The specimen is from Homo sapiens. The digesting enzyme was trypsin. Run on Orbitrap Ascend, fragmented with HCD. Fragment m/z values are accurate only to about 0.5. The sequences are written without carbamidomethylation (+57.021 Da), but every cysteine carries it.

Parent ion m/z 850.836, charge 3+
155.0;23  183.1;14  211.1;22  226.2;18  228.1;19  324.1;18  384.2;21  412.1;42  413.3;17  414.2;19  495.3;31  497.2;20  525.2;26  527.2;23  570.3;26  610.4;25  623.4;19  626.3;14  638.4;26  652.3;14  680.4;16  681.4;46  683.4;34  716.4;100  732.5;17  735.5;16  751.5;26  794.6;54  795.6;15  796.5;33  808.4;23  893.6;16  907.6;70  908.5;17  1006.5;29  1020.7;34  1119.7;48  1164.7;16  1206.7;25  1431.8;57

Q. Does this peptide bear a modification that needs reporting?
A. Yes - a heavy SILAC label on K25.

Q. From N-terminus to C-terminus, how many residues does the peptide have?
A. It contains 25 residues.

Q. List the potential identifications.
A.
#1 GIEGVQVIPLIPGAGEIIIADNIIK(+8.01), probability 0.99

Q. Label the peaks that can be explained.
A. y14²⁺ (716.4), y8 (907.6), y14 (1431.8), y7 (794.6), b11 (1119.7), y6 (681.4), y9 (1020.7), b7 (683.4), b8 (796.5), y4 (495.3), b10 (1006.5), y11 (1206.7), y5 (610.4), y1 (155.0), y8 iso1 (908.5), b9 (893.6), y7 iso1 (795.6)

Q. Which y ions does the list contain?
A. y1, y4, y5, y6, y7, y8, y9, y11 and y14.

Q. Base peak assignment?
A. For m/z 716.4, the assignment is y14²⁺: the last 14 residues (PGAGEIIIADNIIK), charge 2+.

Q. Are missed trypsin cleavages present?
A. There are none.